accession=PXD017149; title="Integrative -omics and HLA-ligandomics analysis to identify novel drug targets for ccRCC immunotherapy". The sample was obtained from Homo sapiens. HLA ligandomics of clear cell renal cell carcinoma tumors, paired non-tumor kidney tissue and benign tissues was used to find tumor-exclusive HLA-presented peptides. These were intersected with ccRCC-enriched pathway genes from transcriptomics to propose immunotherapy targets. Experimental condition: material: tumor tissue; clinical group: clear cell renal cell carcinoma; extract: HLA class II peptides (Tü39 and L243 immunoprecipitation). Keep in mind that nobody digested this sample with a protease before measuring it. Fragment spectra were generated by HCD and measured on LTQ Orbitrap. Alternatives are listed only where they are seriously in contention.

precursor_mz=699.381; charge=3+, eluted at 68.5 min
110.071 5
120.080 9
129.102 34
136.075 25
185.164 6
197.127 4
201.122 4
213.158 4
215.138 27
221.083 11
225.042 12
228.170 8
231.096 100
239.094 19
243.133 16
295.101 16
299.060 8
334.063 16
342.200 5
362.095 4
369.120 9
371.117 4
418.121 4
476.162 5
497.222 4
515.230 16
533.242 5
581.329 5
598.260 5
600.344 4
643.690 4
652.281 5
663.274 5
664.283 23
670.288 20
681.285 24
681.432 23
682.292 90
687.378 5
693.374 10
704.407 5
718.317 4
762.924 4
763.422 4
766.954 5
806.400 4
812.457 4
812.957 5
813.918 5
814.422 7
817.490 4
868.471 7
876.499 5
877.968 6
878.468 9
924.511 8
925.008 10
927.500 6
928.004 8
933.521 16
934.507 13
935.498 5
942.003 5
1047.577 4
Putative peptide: EIVKEVSTYIKKIGYNPD
Chance of being right: 0.90
Next best: none found
Modified residues: none
Calculated monoisotopic mass: 2095.1201 Da
Matched intensity: 38%
Fragment ions: y2 (231.096), a2 (215.138), imm(Y) (136.075), b16^2+ (933.521), b2 (243.133), b16-NH3^2+ (925.008), parent-H2O^3+ (693.374), y15^2+ isotope (878.468), b16-H2O^2+ (924.511), y16^2+ isotope (928.004), b8-H2O (868.471), y14^2+ isotope (814.422), y15^2+ (877.968), y16^2+ (927.500), b5-H2O (581.329), b15^2+ (876.499), b3 (342.200), y14^2+ (813.918), y7 (806.400), y9 (1047.577)